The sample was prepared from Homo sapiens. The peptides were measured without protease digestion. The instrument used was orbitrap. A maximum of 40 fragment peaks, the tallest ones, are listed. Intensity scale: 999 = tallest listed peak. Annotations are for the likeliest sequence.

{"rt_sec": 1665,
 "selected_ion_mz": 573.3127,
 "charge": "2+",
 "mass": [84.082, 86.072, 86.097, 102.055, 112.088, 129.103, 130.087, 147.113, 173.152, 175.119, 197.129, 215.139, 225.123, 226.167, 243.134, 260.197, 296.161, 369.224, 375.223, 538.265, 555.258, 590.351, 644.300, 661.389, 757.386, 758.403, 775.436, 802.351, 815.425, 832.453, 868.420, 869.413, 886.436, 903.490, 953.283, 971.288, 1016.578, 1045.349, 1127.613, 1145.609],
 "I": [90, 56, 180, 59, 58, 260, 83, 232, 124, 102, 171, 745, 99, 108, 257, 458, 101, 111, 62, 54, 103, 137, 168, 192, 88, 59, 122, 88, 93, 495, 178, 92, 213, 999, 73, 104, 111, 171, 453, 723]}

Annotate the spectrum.
147.113 (y1+ +K) | 260.197 (y2+ +L) | 375.223 (y3+ +D) | 590.351 (y5+ +SK) | 661.389 (y6+ +A) | 775.436 (y7+ +N) | 832.453 (y8+ +G) | 903.490 (y9+ +A) | 1016.578 (y10+ +L) | 243.134 (b2+ +EL) | 886.436 (b9+) | 129.103 (y1-H2O+) | 130.087 (y1-NH3+) | 758.403 (y7-NH3+) | 815.425 (y8-NH3+) | 225.123 (b2-H2O+) | 296.161 (b3-H2O+) | 538.265 (b6-H2O+) | 868.420 (b9-H2O+) | 102.055 (a1+) | 215.139 (a2+) | 84.082 (immonium K-NH3) | 86.097 (immonium L/I)

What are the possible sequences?
  ELAGNASKDLK	99%

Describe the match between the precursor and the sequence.
We calculate m/z 573.3117, so the error is +1.8 ppm.

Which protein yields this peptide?
Histone H2A.Z (H2AZ1, P0C0S5), residues 68 to 78; it is shared, with other genes numbering 1.

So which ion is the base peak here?
m/z: 903.490 | Ion: y9+ | Description: the last 9 residues (AGNASKDLK), charge 1+